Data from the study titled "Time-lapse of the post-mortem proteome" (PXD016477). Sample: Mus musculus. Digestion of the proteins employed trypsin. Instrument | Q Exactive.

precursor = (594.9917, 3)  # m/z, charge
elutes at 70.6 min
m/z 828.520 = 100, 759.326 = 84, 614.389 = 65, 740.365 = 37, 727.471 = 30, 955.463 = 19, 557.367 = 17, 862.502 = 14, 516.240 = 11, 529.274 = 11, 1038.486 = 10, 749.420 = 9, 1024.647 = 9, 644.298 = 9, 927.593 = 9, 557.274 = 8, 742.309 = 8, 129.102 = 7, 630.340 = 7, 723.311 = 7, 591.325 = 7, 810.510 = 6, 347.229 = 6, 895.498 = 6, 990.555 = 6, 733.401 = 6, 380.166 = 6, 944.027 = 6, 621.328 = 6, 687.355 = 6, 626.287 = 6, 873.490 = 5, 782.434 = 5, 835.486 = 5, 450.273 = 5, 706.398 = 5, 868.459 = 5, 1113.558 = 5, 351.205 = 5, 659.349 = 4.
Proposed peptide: NEKGQSDPVTIGPLTVK
Match confidence: secure, 99%
Modifications: none; Calculated monoisotopic mass: 1781.9523 Da; Precursor mass error: +0.5 ppm; Explained intensity: 71%; Backbone bonds with an ion: 10 of 16; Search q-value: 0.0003; Protein match: Titin (Ttn, A2ASS6); Location: 29328-29344; Order not shown by the fragments: N1-K3, G4-Q5, P13-L14, T15-K17
Ion assignments: y1-H2O (129.102); y3 (347.229); b7 2+ (380.166); a5 (529.274); b5 (557.274); y5 (557.367); y6 (614.389); b6-H2O (626.287); b6 (644.298); y14 2+ (706.398); y7 (727.471); b7-NH3 (742.309); b7 (759.326); y8-H2O (810.510); y8 (828.520); y9 (927.593); b9 (955.463); y10 (1024.647); b10-H2O (1038.486)